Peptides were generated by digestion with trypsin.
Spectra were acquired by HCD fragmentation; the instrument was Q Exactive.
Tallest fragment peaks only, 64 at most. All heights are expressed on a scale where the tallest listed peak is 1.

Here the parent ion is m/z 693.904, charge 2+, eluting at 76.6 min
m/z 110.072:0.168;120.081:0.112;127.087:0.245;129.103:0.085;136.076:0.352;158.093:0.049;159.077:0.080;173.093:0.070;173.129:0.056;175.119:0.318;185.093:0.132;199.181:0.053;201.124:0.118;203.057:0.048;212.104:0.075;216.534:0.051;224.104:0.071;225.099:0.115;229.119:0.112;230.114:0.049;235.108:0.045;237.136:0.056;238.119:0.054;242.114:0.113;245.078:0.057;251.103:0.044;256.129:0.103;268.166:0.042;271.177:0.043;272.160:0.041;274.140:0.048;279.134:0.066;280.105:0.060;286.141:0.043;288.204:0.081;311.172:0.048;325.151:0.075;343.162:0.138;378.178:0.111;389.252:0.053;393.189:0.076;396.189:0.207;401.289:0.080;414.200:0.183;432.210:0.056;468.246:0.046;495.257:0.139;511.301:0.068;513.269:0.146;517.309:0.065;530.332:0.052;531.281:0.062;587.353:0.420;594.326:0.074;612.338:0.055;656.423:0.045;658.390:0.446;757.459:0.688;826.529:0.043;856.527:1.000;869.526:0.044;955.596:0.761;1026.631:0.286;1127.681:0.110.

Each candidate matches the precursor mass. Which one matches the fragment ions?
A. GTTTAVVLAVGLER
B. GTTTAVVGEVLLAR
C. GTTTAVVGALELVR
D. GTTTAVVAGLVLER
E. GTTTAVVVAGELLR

Option E. Ion types: b and y; matched: 9 for A, 9 for B, 9 for C, 9 for D and 14 for E.

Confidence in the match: almost certain, 99%
Peaks accounted for:
- 175.119: y1
- 288.204: y2
- 401.289: y3
- 530.332: y4
- 587.353: y5
- 658.390: y6
- 757.459: y7
- 856.527: y8
- 955.596: y9
- 1026.631: y10
- 1127.681: y11
- 159.077: b2
- 432.210: b5
- 531.281: b6
- 158.093: y1-NH3
- 271.177: y2-NH3
- 242.114: b3-H2O
- 343.162: b4-H2O
- 414.200: b5-H2O
- 513.269: b6-H2O
- 612.338: b7-H2O
- 173.093: int TA
- 256.129: int TTA-H2O
- 272.160: int TAV
- 274.140: int TTA